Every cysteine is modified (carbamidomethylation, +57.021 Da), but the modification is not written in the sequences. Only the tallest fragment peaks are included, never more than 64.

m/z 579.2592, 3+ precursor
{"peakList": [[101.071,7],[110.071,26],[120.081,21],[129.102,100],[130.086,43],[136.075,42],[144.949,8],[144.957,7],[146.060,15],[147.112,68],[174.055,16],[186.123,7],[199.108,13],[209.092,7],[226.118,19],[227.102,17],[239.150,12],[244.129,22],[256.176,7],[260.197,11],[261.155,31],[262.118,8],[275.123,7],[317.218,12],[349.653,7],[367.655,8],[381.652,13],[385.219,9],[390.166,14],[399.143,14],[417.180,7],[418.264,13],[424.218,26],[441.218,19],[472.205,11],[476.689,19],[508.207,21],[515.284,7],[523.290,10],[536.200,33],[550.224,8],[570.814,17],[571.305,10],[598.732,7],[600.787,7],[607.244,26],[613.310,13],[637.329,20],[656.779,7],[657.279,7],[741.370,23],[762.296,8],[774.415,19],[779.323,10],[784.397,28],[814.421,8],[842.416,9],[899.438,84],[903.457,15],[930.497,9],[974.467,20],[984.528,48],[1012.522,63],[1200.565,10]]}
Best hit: M(ox)NHHPEW(kyn)FNVYNK 85%
Molecular formula: C78H106N22O22S | Intensity explained: 57% | Bond coverage: 9 of 12 | Protein match: Pterin-4-alpha-carbinolamine dehydratase 2 (PCBD2, Q9H0N5) | Residues: 87-99 | Species: Homo sapiens | Order not shown by the fragments: M1-H3, P5-E6
Peaks accounted for: 129.102 is y1-H2O; 147.112 is y1; 130.086 is y1-NH3; 136.075 is immonium Y; 536.200 is b4; 261.155 is y2; 784.397 is y6; 607.244 is b9++; 424.218 is y3; 110.071 is immonium H; 244.129 is y2-NH3; 120.081 is immonium F; 508.207 is a4; 637.329 is y5; 974.467 is y7; 476.689 is b7++; 227.102 is internal-PE; 399.143 is b3; 381.652 is b6++; 199.108 is internal-PE-CO; 472.205 is b4-CH4SO; 523.290 is y4; 1200.565 is y9; 262.118 is internal-FN; 550.224 is b8++; 762.296 is b6; 657.279 is b10++ iso1; 656.779 is b10++; 600.787 is y9++; 209.092 is internal-PE-H2O; 275.123 is internal-HH; 598.732 is b9-NH3++

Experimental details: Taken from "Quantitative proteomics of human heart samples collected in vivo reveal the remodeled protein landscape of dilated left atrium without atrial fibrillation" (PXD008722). Species of origin: Homo sapiens. Sample details: material: right atrium biopsy; clinical group: mitral valve regurgitation; fraction: 2. The proteins underwent trypsin digestion. Instrument: Q Exactive, HCD.